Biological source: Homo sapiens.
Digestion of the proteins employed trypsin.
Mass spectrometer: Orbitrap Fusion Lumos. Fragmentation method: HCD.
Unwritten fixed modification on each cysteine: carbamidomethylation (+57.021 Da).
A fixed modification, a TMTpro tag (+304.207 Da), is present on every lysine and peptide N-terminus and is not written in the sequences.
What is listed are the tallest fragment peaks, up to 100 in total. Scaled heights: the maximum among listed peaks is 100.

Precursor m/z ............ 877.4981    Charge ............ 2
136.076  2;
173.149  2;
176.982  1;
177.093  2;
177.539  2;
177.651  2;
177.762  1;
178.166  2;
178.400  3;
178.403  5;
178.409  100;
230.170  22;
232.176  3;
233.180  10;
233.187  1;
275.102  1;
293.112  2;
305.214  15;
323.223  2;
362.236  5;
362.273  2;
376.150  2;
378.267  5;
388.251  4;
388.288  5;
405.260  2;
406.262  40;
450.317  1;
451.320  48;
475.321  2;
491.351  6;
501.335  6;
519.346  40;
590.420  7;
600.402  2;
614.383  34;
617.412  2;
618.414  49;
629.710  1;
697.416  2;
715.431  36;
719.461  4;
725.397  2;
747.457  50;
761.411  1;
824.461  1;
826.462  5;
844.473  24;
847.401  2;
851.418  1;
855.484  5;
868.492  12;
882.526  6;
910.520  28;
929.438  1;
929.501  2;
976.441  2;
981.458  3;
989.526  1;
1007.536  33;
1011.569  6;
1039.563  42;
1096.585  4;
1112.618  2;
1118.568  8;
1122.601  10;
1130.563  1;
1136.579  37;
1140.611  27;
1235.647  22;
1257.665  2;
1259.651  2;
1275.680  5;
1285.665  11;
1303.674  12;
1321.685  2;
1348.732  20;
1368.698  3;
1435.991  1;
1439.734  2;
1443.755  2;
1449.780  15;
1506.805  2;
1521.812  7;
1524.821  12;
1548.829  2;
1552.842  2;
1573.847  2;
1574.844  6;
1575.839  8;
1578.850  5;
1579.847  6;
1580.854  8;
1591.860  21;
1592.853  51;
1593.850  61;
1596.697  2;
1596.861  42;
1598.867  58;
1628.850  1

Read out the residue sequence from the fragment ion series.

Since the precursor at m/z 877.4981 has charge 2+, its neutral mass is 1752.982 Da.

We read the y series from the C-terminus, starting from water plus a proton (19.018):
y1 451.320: +432.302 = K(+304.21)
y2 614.383: +163.063 = Y
y3 715.431: +101.048 = T
y4 844.473: +129.042 = E
y5 1007.536: +163.063 = Y
y6 1136.579: +129.043 = E
y7 1235.647: +99.068 = V
y8 1348.732: +113.085 = L/I
The last y ion falls 405.26 short of MH+, which corresponds to T with the terminal +304.21

The b-ion series, read from the N-terminus, with a start of 1.007 (one proton):
b1 406.262: +405.255 = T with the terminal +304.21
b2 519.346: +113.084 = L/I
b3 618.414: +99.068 = V
b4 747.457: +129.043 = E
b5 910.520: +163.063 = Y
b6 1039.563: +129.043 = E
b7 1140.611: +101.048 = T
b8 1303.674: +163.063 = Y
From the end of the b ladder to the whole peptide (MH+, less water): 432.30 = K(+304.21)

matched_peptide = TLVEYETYK; calculated_mass = 1752.979 Da. Note that the steps do not separate L from I.

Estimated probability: 0.99
Annotation: 136.076 -> imm. Y; 275.102 -> internal EY-H2O; 293.112 -> internal EY; 305.214 -> tag ion; 378.267 -> a1; 406.262 -> b1; 451.320 -> y1; 491.351 -> a2; 501.335 -> b2-H2O; 519.346 -> b2; 590.420 -> a3; 600.402 -> b3-H2O; 614.383 -> y2; 618.414 -> b3; 697.416 -> y3-H2O; 715.431 -> y3; 719.461 -> a4; 747.457 -> b4; 826.462 -> y4-H2O; 844.473 -> y4; 868.492 -> prec-H2O++; 882.526 -> a5; 910.520 -> b5; 989.526 -> y5-H2O; 1007.536 -> y5; 1011.569 -> a6; 1039.563 -> b6; 1112.618 -> a7; 1118.568 -> y6-H2O; 1122.601 -> b7-H2O; 1136.579 -> y6; 1140.611 -> b7; 1235.647 -> y7; 1275.680 -> a8; 1285.665 -> b8-H2O; 1303.674 -> b8; 1348.732 -> y8